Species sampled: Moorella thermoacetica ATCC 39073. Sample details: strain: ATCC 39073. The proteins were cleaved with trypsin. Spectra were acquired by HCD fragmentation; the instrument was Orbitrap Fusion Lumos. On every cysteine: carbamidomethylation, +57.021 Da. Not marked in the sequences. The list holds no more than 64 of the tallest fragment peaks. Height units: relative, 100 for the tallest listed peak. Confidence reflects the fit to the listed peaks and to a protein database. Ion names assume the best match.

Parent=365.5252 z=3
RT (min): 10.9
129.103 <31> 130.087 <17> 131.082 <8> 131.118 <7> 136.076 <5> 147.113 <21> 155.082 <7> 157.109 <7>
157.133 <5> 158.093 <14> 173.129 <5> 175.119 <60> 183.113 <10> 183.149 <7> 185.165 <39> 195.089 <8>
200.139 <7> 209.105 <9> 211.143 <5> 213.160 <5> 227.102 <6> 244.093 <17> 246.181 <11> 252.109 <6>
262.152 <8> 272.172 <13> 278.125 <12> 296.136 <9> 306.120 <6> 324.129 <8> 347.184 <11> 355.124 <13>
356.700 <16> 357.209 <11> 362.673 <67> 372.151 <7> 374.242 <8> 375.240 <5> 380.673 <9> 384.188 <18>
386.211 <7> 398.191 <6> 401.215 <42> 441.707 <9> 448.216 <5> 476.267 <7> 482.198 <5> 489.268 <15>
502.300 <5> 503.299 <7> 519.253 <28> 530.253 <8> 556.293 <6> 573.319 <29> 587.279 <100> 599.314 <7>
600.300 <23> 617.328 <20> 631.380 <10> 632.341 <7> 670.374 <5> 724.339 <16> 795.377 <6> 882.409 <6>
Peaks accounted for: y1 = 175.12, y3 = 401.22, y4 = 530.25, y5 = 587.28, y6 = 724.34, y6^2 = 362.67, y7 = 795.38, y7^2 = 398.19, y8 = 882.41, y8^2 = 441.71, b2 = 213.16, y1-H2O = 157.11, y1-NH3 = 158.09, y3-NH3 = 384.19, a2 = 185.17, internal HG = 195.09, internal AH = 209.11, internal EP = 227.10, internal SAH-H2O = 278.13, internal SAH = 296.14, internal HGE-H2O = 306.12, internal HGE = 324.13
Top hit: VISAHGEPER (confidence 99%)
Modified residues: none
Formula: C46H75N15O16
Calculated mass: 1093.5516 Da
Error: +2.0 ppm
Cleavages seen: 7 of 9
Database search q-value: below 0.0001